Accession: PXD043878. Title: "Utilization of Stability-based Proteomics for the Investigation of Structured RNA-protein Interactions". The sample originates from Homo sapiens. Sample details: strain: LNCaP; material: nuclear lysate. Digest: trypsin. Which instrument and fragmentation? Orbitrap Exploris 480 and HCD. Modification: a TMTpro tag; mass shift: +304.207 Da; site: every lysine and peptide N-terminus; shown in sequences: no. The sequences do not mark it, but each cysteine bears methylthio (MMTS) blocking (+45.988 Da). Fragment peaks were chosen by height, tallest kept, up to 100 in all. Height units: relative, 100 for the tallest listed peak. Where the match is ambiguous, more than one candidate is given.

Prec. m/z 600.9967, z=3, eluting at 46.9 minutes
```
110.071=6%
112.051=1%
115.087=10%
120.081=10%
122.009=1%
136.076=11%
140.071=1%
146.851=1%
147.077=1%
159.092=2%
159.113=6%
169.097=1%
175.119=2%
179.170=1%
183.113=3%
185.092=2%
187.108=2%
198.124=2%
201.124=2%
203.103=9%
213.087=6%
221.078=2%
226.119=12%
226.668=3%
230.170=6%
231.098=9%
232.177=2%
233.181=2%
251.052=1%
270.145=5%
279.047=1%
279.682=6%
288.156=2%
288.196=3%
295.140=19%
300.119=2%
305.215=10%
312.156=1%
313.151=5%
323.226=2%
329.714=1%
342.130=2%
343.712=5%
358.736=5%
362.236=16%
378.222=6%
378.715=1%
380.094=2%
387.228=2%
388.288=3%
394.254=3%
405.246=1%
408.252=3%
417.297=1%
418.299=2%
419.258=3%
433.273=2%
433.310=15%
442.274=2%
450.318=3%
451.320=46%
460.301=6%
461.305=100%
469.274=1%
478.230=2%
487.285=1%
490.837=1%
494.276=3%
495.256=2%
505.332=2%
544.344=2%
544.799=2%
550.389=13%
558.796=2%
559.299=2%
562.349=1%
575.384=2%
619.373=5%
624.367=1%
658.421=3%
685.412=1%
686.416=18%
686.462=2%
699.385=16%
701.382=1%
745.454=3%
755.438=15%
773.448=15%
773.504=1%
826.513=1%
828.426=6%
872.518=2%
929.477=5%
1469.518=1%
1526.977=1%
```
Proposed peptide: GVPQSVTECVK - 0.99
Modified residues: only the fixed ones; Calculated monoisotopic mass: 1799.9771 Da; Mass error: -4.9 ppm; Bonds covered: 9 of 10; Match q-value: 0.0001; Source protein: Poly(rC)-binding protein 1 (PCBP1, Q15365); Peptide ends: one end was not made by the enzyme
Peaks accounted for: 451.320: y(1)+ +K; 550.389: y(2)+ +V; 699.385: y(3)+ +C; 828.426: y(4)+ +E; 929.477: y(5)+ +T; 362.236: b(1)+ +G; 461.305: b(2)+ +V; 686.416: b(4)+ +PQ; 773.448: b(5)+ +S; 872.518: b(6)+ +V; 755.438: b(5)-H2O+; 433.310: a(2)+; 658.421: a(4)+; 745.454: a(5)+; 159.113: int(SV-CO); 169.097: int(SV-H2O); 183.113: int(VT-H2O); 187.108: int(SV); 198.124: int(PQ-CO); 201.124: int(VT); 203.103: int(TE-CO); 213.087: int(TE-H2O); 226.119: int(PQ); 231.098: int(TE); 251.052: int(EC-CO); 270.145: int(SVT-H2O); 279.047: int(EC); 288.156: int(SVT); 295.140: int(PQS-H2O); 313.151: int(PQS); 380.094: int(TEC); 305.215: intact tag